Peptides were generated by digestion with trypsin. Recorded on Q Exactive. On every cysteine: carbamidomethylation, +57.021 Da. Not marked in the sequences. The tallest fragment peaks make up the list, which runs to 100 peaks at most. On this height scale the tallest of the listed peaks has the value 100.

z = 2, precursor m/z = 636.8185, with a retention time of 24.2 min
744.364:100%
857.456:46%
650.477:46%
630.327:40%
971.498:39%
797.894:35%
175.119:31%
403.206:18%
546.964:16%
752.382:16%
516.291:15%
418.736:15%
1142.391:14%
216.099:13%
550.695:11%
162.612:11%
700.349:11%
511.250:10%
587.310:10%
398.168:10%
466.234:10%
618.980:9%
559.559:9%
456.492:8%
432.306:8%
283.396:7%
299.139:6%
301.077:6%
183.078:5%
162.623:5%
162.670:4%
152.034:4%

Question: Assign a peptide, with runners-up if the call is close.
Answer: EATNLNNLNNR
P(correct): 0.99

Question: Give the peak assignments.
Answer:
744.364,y6
857.456,y7
630.327,y5
971.498,y8
175.119,y1
403.206,y3
516.291,y4
216.099,internal TN
511.250,b5-H2O
398.168,b4-H2O
183.078,b2-H2O